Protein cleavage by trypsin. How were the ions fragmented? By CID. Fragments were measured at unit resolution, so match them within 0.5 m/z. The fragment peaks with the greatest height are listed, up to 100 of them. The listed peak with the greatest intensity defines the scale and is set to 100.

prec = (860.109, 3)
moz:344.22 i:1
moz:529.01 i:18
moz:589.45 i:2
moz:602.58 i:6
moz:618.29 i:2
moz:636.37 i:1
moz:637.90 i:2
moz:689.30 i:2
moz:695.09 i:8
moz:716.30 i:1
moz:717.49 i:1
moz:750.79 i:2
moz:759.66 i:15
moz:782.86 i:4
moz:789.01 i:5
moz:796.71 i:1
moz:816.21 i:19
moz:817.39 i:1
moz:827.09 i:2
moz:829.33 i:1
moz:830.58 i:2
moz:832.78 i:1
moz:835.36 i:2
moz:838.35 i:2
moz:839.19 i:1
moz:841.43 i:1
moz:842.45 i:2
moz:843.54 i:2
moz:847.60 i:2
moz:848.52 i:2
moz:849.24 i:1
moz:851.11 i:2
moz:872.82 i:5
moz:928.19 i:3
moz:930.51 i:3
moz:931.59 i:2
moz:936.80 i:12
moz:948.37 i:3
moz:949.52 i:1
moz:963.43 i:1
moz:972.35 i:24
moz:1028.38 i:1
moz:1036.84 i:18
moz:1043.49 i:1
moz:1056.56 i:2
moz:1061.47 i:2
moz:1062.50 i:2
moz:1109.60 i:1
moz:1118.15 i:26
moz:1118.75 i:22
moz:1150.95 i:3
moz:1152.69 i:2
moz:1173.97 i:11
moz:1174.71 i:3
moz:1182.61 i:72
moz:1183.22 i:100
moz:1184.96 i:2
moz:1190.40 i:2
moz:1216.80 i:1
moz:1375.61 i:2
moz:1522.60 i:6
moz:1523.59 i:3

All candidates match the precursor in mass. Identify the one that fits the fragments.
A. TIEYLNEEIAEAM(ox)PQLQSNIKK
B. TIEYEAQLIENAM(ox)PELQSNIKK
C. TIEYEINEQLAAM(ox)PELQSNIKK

Option B, TIEYEAQLIENAM(ox)PELQSNIKK. b and y ions matched in the spectrum: 9 for A, 25 for B and 16 for C.

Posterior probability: 99%
Assignments: y9++ (529.01) | y10++ (602.58) | y12++ (695.09) | y13++ (759.66) | y14++ (816.21) | y15++ (872.82) | y16++ (936.80) | y17++ (972.35) | y18++ (1036.84) | y19++ (1118.15) | y20++ (1182.61) | y20+++ (789.01) | b8 (948.37) | b9 (1061.47) | b10 (1190.40) | b12 (1375.61) | b13 (1522.60) | b20++ (1152.69) | b6-H2O (689.30) | b8-H2O (930.51) | y20-H2O++ or y20-NH3++ (1173.97) | b8 isotope (949.52) | b9 isotope (1062.50) | b13 isotope (1523.59)